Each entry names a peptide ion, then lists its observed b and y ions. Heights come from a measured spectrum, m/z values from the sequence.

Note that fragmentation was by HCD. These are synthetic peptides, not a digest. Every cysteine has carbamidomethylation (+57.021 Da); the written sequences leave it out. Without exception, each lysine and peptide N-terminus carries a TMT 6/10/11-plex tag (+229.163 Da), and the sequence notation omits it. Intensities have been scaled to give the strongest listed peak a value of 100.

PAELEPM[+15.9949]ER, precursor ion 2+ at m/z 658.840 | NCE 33
peak 175.12 59 [y1]
peak 304.16 8 [y2]
peak 327.22 1 [b1]
peak 398.26 13 [b2]
peak 527.30 31 [b3]
peak 548.25 41 [y4]
peak 640.39 23 [b4]
peak 677.29 4 [y5]
peak 769.43 100 [b5]
peak 790.38 6 [y6]
peak 866.48 2 [b6]
peak 919.42 4 [y7]
peak 990.46 3 [y8]
peak 1013.52 2 [b7]
peak 1142.56 6 [b8]

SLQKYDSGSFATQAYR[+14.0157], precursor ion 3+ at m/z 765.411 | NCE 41
peak 189.13 100 [y1]
peak 317.20 66 [b1]
peak 352.20 10 [y2]
peak 423.24 11 [y3]
peak 430.29 39 [b2]
peak 458.31 25 [b4²⁺]
peak 539.84 12 [b5²⁺]
peak 551.29 8 [y4]
peak 558.34 37 [b3]
peak 597.35 85 [b6²⁺]
peak 640.87 9 [b7²⁺]
peak 652.34 9 [y5]
peak 669.38 20 [b8²⁺]
peak 712.89 48 [b9²⁺]
peak 723.38 14 [y6]
peak 786.43 28 [b10²⁺]
peak 821.95 25 [b11²⁺]
peak 868.94 5 [y13²⁺]
peak 870.45 8 [y7]
peak 872.47 8 [b12²⁺]
peak 932.97 5 [y14²⁺]
peak 936.50 3 [b13²⁺]
peak 957.48 6 [y8]
peak 989.52 2 [y15²⁺]
peak 1014.50 12 [y9]
peak 1101.53 49 [y10]
peak 1216.56 12 [y11]
peak 1379.62 14 [y12]

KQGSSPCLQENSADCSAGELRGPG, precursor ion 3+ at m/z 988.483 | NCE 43
peak 173.09 13 [y2]
peak 230.11 16 [y3]
peak 294.22 8 [b1²⁺]
peak 358.25 10 [b2²⁺]
peak 386.21 12 [y4]
peak 386.76 10 [b3²⁺]
peak 430.27 36 [b4²⁺]
peak 473.79 64 [b5²⁺]
peak 499.30 53 [y5]
peak 522.32 6 [b6²⁺]
peak 587.43 36 [b1]
peak 602.33 100 [b7²⁺]
peak 628.34 4 [y6]
peak 658.87 24 [b8²⁺]
peak 685.36 19 [y7]
peak 715.49 8 [b2]
peak 722.90 20 [b9²⁺]
peak 756.40 19 [y8]
peak 772.51 9 [b3]
peak 787.42 6 [b10²⁺]
peak 843.43 23 [y9]
peak 844.45 8 [b11²⁺]
peak 859.54 24 [b4]
peak 946.57 22 [b5]
peak 1003.46 60 [y10]
peak 1118.49 17 [y11]
peak 1189.53 11 [y12]
peak 1203.66 13 [b7]
peak 1276.56 11 [y13]
peak 1316.74 4 [b8]
peak 1390.60 8 [y14]
peak 1519.64 4 [y15]

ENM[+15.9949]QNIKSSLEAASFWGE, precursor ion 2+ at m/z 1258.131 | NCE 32
peak 359.21 28 [b1]
peak 391.16 26 [y3]
peak 473.26 16 [b2]
peak 620.29 5 [b3]
peak 748.35 11 [b4]
peak 753.90 20 [b9²⁺]
peak 810.45 22 [b10²⁺]
peak 862.39 9 [b5]
peak 874.97 79 [b11²⁺]
peak 910.48 68 [b12²⁺]
peak 946.00 100 [b13²⁺]
peak 989.52 90 [b14²⁺]
peak 1063.05 28 [b15²⁺]
peak 1156.09 24 [b16²⁺]
peak 1184.60 14 [b17²⁺]
peak 1332.73 7 [b7]

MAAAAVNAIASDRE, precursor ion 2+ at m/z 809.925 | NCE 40
peak 148.06 8 [y1]
peak 304.16 100 [y2]
peak 361.21 77 [b1]
peak 419.19 7 [y3]
peak 432.25 57 [b2]
peak 503.28 47 [b3]
peak 506.22 7 [y4]
peak 574.32 70 [b4]
peak 577.26 12 [y5]
peak 645.36 92 [b5]
peak 744.43 40 [b6]
peak 761.38 11 [y7]
peak 858.47 26 [b7]
peak 875.42 9 [y8]
peak 929.51 25 [b8]
peak 974.49 12 [y9]
peak 1045.53 14 [y10]
peak 1116.56 7 [y11]
peak 1187.60 13 [y12]
peak 1258.64 15 [y13]
peak 1315.69 8 [b12]

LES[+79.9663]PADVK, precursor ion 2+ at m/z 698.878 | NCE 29
peak 343.25 23 [b1]
peak 376.28 30 [y1]
peak 472.30 28 [b2]
peak 475.34 72 [y2]
peak 590.37 8 [y3]
peak 639.30 6 [b3]
peak 758.46 100 [y5]
peak 807.39 4 [b5]
peak 922.41 19 [b6]
peak 925.46 4 [y6]
peak 1021.48 4 [b7]

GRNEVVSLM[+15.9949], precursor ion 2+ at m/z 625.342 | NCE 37
peak 166.05 41 [y1]
peak 279.14 10 [y2]
peak 287.19 1 [b1]
peak 343.69 49 [b4²⁺]
peak 366.17 2 [y3]
peak 393.23 29 [b5²⁺]
peak 442.76 41 [b6²⁺]
peak 486.28 100 [b7²⁺]
peak 542.82 31 [b8²⁺]
peak 557.34 3 [b3]
peak 686.38 20 [b4]
peak 785.45 21 [b5]
peak 884.52 20 [b6]
peak 971.55 32 [b7]
peak 1084.63 5 [b8]

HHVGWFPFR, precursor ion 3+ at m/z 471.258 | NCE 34
peak 175.12 20 [y1]
peak 184.12 1 [b1²⁺]
peak 210.12 3 [y3²⁺]
peak 252.65 70 [b2²⁺]
peak 283.66 1 [y4²⁺]
peak 302.18 16 [b3²⁺]
peak 322.19 5 [y2]
peak 330.69 22 [b4²⁺]
peak 367.23 100 [b1]
peak 419.24 48 [y3]
peak 423.73 11 [b5²⁺]
peak 497.27 9 [b6²⁺]
peak 504.29 77 [b2]
peak 523.27 2 [y8²⁺]
peak 566.31 27 [y4]
peak 603.36 5 [b3]
peak 660.38 7 [b4]
peak 752.39 15 [y5]
peak 809.41 84 [y6]
peak 846.46 1 [b5]
peak 908.48 10 [y7]

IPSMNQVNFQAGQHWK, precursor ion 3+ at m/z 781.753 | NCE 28
peak 343.25 100 [b1]
peak 350.21 37 [y3²⁺]
peak 376.28 37 [y1]
peak 442.75 21 [y5²⁺]
peak 478.27 21 [y6²⁺]
peak 527.34 5 [b3]
peak 542.30 5 [y7²⁺]
peak 562.36 47 [y2]
peak 615.83 16 [y8²⁺]
peak 658.38 11 [b4]
peak 672.85 16 [y9²⁺]
peak 699.41 32 [y3]
peak 722.39 5 [y10²⁺]
peak 827.47 5 [y4]
peak 884.49 21 [y5]
peak 891.45 16 [b14²⁺]
peak 900.48 16 [b6]
peak 955.53 16 [y6]
peak 984.49 11 [b15²⁺]
peak 999.55 11 [b7]
peak 1001.00 53 [y15²⁺]
peak 1083.59 5 [y7]
peak 1113.59 5 [b8]
peak 1344.70 5 [y9]

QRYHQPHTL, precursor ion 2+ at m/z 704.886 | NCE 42
peak 233.15 16 [y2]
peak 370.21 34 [y3]
peak 407.73 54 [b4²⁺]
peak 467.26 37 [y4]
peak 471.76 100 [b5²⁺]
peak 520.29 41 [b6²⁺]
peak 588.81 34 [b7²⁺]
peak 677.39 22 [b3]
peak 814.45 64 [b4]
peak 942.51 68 [b5]